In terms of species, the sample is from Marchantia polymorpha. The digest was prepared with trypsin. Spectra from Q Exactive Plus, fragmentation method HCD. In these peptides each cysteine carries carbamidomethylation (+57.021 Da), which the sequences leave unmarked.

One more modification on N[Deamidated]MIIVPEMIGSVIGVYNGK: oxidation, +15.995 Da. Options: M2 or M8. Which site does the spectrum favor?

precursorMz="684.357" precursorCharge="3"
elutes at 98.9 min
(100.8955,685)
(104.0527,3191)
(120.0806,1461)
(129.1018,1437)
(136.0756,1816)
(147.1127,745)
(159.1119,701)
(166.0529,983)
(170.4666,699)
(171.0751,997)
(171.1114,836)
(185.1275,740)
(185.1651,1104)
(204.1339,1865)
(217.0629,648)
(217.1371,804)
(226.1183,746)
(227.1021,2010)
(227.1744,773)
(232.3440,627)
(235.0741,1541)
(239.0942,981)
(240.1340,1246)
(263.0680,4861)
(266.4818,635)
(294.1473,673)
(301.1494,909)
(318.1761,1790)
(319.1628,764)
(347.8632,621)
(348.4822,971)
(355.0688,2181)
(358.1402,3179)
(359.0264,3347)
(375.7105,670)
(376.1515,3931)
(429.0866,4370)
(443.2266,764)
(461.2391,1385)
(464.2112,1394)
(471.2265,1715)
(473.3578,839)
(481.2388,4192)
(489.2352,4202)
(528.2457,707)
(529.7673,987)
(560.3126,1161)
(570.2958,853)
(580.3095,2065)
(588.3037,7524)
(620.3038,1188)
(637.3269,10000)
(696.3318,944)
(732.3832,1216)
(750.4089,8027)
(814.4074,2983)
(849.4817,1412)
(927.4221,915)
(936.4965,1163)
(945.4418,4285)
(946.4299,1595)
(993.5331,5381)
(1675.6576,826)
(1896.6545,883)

Take b2 at 263.0680, b4 at 489.2352 and b5 at 588.3037: this evidence fits M2 and not M8. So it is M2: N[Deamidated]M[Oxidation]IIVPEMIGSVIGVYNGK.

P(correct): 99%
Fragment ions: Imm-M = 104.05, y1-H2O = 129.10, Imm-Y = 136.08, y1 = 147.11, IG internal = 171.11, y2 = 204.13, PE internal = 227.10, II internal = 227.17, a2 = 235.07, b2 = 263.07, y3-NH3 = 301.15, y3 = 318.18, y6^2+ = 319.16, b3-H2O = 358.14, y7^2+ = 375.71, b3 = 376.15, a4 = 461.24, y4-NH3 = 464.21, b4-H2O = 471.23, y4 = 481.24, b4 = 489.24, PEMIG internal = 528.25, a5 = 560.31, b5-H2O = 570.30, y5 = 580.31, b5 = 588.30, y6-NH3 = 620.30, y6 = 637.33, y14^2+ = 732.38, y7 = 750.41, b7 = 814.41, y8 = 849.48, b8-H2O = 927.42, y9 = 936.50, b8 = 945.44, y10 = 993.53